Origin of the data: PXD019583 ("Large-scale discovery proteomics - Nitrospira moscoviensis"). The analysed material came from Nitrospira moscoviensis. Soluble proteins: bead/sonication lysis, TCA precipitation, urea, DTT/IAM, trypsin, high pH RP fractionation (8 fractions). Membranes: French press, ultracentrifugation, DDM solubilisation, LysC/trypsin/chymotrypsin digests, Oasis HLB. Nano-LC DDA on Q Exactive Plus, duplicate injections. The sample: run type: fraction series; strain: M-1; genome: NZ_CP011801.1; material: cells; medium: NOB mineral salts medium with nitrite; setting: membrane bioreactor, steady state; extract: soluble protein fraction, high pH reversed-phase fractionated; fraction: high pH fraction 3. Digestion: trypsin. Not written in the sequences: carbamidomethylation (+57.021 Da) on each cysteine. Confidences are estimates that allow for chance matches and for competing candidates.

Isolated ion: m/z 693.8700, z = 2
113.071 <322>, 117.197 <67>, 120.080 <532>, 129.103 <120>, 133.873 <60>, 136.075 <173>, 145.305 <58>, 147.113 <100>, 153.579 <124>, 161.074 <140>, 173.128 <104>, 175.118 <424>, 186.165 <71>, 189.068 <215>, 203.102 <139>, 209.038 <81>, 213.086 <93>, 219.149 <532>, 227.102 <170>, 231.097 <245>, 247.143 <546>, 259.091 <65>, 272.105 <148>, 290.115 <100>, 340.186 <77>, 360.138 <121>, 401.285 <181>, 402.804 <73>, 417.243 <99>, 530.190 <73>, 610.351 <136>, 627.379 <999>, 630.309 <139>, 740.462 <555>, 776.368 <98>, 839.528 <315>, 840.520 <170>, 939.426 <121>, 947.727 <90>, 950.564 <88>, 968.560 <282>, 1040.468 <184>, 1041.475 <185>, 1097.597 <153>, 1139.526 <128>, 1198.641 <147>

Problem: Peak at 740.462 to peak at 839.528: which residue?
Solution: It works out to 99.066, which fits valine (V) (residue mass 99.068).

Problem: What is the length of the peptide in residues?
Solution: 12 residues.

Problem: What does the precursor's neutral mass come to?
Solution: Taking the proton mass 1.00728 off the m/z and then multiplying by 2 gives 1385.725 Da.

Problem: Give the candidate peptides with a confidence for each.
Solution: GMTEEVIPEIIR (prob. 0.90)

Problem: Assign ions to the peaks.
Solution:
| m/z | ion |
|---|---|
| 175.118 | y1 |
| 401.285 | y3 |
| 627.379 | y5 |
| 740.462 | y6 |
| 839.528 | y7 |
| 189.068 | b2 |
| 290.115 | b3 |
| 610.351 | y5-NH3 |
| 950.564 | y8-H2O |
| 272.105 | b3-H2O |
| 530.190 | b5-H2O |
| 161.074 | a2 |
| 203.102 | int TE-CO |
| 213.086 | int TE-H2O |
| 227.102 | int PE |
| 231.097 | int TE |
| 259.091 | int EE |
| 340.186 | int IPE |
| 360.138 | int TEE |

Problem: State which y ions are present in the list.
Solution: y1, y3, y5, y6 and y7.

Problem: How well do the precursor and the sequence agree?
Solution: m/z calculated: 693.8685. Resulting error: +2.2 ppm.

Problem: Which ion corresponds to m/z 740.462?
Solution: At m/z 740.462 the ion is y6, which denotes the last 6 residues (IPEIIR), charge 1+.

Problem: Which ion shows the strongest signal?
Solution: Identity of m/z 627.379: y5 - the last 5 residues (PEIIR), charge 1+.